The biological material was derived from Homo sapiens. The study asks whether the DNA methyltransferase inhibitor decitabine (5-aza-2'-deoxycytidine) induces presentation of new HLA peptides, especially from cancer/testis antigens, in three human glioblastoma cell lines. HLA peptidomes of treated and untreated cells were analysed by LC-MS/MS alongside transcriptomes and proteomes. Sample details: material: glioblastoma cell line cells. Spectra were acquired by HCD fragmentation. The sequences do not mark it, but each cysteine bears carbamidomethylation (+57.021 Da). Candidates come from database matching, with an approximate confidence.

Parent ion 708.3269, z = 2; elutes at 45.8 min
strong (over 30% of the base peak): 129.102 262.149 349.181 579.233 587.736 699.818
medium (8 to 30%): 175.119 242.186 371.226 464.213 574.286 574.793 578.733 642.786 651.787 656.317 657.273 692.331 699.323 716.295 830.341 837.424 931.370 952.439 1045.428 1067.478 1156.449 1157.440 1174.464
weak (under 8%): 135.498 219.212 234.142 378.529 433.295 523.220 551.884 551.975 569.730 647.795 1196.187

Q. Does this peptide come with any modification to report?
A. None to report.

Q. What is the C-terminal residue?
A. It is arginine (R).

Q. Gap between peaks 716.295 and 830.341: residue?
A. The difference is 114.046, which corresponds to asparagine (N), residue mass 114.043.

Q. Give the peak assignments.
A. 175.119: y1; 262.149: y2; 349.181: y3; 464.213: y4; 579.233: y5; 716.295: y6; 830.341: y7; 931.370: y8; 1045.428: y9; 523.220: y9++; 1174.464: y10; 587.736: y10++; 651.787: y11++; 242.186: b2; 371.226: b3; 837.424: b7; 952.439: b8; 1067.478: b9; 1156.449: y10-H2O; 1157.440: y10-NH3; 578.733: y10-H2O++; 642.786: y11-H2O++; 699.323: precursor-H2O++; 699.818: precursor-NH3++

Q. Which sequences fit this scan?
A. LKENTNHDDSSR
Chance of being right: 99%

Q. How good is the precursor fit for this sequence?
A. The calculated m/z is 708.3291, so the error is -3.1 ppm.

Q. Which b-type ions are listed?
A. b2, b3, b7, b8 and b9.

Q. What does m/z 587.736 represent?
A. m/z: 587.736 | Ion: y10++ | Description: the last 10 residues (ENTNHDDSSR), charge 2+